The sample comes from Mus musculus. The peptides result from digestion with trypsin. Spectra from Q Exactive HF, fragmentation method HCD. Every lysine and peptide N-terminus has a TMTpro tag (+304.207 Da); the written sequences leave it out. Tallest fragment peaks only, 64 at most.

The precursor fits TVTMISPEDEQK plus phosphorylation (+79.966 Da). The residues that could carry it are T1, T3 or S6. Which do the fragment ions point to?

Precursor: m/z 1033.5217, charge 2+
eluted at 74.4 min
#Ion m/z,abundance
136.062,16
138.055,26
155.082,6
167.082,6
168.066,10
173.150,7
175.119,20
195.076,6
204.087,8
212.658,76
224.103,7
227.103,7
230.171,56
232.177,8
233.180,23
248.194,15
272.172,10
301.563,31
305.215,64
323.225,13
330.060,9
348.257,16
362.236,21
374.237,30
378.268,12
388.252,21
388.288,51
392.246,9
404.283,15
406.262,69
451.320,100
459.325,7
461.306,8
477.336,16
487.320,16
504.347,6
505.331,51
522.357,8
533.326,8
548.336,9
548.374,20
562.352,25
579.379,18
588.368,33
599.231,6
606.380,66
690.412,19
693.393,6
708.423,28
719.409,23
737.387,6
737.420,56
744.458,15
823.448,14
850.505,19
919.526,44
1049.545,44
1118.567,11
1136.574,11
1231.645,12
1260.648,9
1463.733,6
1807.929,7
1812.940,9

Take b3 at 606.380, b4 at 737.420 and b5 at 850.505: this evidence fits S6 and not T3. The fragment evidence, b1 at 406.262, b3 at 606.380 and b4 at 737.420, agrees with S6 but not with T1. S6 bears the modification, and the peptide is TVTMIS(+79.97)PEDEQK.

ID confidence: 99%
Peak labels:
227.10	internal-PE
305.22	cleaved tag
378.27	a1
406.26	b1
451.32	y1
477.34	a2
487.32	b2-H2O
505.33	b2
562.35	y2-NH3
579.38	y2
588.37	b3-H2O
599.23	internal-PEDEQ
606.38	b3
690.41	y3-H2O
708.42	y3
719.41	b4-H2O
737.42	b4
823.45	y4
850.51	b5
919.53	b6-H3PO4
1049.55	y6
1118.57	y7-H3PO4
1231.65	y8-H3PO4
1260.65	b9-H3PO4
1463.73	y10-H3PO4